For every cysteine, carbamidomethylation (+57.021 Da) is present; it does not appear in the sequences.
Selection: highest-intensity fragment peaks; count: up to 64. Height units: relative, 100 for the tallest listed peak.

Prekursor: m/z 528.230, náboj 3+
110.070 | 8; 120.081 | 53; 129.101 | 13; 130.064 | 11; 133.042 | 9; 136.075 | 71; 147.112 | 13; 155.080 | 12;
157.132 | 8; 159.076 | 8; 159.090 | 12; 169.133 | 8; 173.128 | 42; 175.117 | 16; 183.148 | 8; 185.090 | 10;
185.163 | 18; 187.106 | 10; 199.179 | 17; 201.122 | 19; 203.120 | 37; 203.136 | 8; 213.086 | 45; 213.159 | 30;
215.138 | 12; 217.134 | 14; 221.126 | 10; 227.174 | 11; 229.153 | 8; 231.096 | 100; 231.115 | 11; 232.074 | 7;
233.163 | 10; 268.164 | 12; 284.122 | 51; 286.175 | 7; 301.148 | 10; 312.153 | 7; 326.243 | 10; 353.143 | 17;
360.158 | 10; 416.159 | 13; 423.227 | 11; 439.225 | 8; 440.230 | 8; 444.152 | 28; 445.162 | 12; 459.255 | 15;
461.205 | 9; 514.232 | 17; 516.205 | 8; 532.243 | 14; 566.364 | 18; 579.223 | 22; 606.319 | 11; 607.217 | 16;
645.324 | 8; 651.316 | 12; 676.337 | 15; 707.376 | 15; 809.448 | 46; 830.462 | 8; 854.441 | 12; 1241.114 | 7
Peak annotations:
imm C(cam)	133.042
imm Y	136.075
a2	203.120
y2-H2O	213.086
y2	231.096
b2	231.115
internal TAL-H2O	268.164
internal PDA	284.122
internal TAL	286.175
b3	360.158
internal PDAC	444.152
b4	461.205
b5-H2O	514.232
b5	532.243
y5-H2O	607.217
b6	645.324
Leading candidate: MVETALTPDACYPD
Confidence: fairly confident
PTMs: only the fixed ones
Intensity explained: 40%
Cleavages seen: 6 of 13
Protein match: Immunoglobulin J chain (JCHAIN, P01591)
Protein positions: 146-159
Order not fixed by the main ion series: M1-V2, T7-Y12, P13-D14

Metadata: Sample from Homo sapiens. Recorded for this sample: material: saliva. Protein digestion was performed with trypsin. Fragmentation: HCD; instrument: Q Exactive.